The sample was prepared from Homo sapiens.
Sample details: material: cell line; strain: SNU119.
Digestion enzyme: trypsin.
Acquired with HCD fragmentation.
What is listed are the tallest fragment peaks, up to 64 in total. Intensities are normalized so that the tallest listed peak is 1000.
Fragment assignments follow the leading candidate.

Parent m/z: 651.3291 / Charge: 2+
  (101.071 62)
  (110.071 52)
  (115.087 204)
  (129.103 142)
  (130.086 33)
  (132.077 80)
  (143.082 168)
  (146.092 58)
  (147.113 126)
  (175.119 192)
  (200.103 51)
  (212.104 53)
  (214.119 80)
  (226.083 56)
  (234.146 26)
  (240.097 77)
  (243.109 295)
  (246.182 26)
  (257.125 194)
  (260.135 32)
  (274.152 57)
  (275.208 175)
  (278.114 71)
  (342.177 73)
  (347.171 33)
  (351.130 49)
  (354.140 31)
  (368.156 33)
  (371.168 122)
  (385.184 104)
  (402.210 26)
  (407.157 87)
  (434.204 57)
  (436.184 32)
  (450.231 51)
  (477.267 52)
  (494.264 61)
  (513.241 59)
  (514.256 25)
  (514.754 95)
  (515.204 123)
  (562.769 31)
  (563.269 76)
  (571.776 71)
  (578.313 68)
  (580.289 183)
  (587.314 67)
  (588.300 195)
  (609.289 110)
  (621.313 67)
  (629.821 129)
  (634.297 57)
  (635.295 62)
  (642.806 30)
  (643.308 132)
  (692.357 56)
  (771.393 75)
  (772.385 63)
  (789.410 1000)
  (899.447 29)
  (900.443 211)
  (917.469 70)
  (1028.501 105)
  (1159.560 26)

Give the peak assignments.
Imm-Q (101.071), a1 (115.087), y1-18 (129.103), y1-17 (130.086), b1 (143.082), y1 (147.113), internal-PN (212.104), b2-17 (240.097), internal-NQ (243.109), b2 (257.125), y2 (275.208), b3-17 (368.156), internal-NQQ (371.168), b3 (385.184), y8-18^2+ (450.231), y4 (477.267), b4 (513.241), y9-17^2+ (514.754), y10-17^2+ (571.776), y5 (578.313), y10^2+ (580.289), p-17^2+ (642.806), internal-PNTSDK (643.308), y6 (692.357), y7-18 (771.393), y7-17 (772.385), y7 (789.410), y8-17 (900.443), y8 (917.469), y9-17 (1028.501), y10 (1159.560)

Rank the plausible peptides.
(carb)-VNQQPNTSDKK
How sure: secure, 99%
Alternatives: none in contention

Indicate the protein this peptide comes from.
Ubiquitin carboxyl-terminal hydrolase 14 (USP14, P54578), residues 382 to 392.

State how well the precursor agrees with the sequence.
Theoretical m/z 651.3258; mass error +5.0 ppm.